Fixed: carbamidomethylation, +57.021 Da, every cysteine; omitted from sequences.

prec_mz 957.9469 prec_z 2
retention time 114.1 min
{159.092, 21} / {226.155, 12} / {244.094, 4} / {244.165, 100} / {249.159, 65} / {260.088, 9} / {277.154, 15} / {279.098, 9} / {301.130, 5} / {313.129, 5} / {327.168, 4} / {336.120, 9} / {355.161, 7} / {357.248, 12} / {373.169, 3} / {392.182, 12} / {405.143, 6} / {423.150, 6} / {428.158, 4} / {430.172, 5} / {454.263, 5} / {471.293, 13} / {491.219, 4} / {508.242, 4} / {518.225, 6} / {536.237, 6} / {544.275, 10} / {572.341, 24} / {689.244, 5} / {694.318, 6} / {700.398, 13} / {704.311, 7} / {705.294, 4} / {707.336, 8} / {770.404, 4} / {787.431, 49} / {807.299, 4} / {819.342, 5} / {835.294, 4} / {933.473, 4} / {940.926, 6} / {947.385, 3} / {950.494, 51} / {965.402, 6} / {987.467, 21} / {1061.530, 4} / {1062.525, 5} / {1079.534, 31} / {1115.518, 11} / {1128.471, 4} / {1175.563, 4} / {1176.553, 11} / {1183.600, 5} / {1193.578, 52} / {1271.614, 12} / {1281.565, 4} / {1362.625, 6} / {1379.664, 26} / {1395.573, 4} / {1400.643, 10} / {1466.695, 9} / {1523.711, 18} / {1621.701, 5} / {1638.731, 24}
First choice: LYDGSWNEYSQTNLPK - confident, 99%
Mods: none | Monoisotopic mass: 1913.8796 Da | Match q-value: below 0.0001 | From protein: Sulfurtransferase (rhdA2, O67668) | Residues the ladder does not order: L1-Y2, P15-K16
Matched peaks: y2 = 244.165, a2 = 249.159, y10 = 1193.578, y8 = 950.494, y7 = 787.431, y9 = 1079.534, y11 = 1379.664, y5 = 572.341, y14 = 1638.731, Imm-W = 159.092, y13 = 1523.711, b2 = 277.154, y6 = 700.398, y4 = 471.293, b3 = 392.182, y2-18 = 226.155, y3 = 357.248, y10-17 = 1176.553, internal-YD = 279.098, y12 = 1466.695, internal-DGS = 260.088, internal-YDG = 336.120, b6-18 = 704.311, b5-18 = 518.225, internal-YDGS = 423.150, y11-17 = 1362.625, b5 = 536.237, b8 = 965.402, y4-17 = 454.263, y14-17 = 1621.701, internal-WN = 301.130, internal-WNE = 430.172, y8-17 = 933.473, internal-NE = 244.094, y10-18 = 1175.563, y7-17 = 770.404, b9 = 1128.471, y9-18 = 1061.530, a5 = 508.242, b8-18 = 947.385

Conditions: The sample material stems from Aquifex aeolicus. The digesting enzyme was trypsin. Peptides were fragmented with HCD and the spectra were recorded on Q Exactive.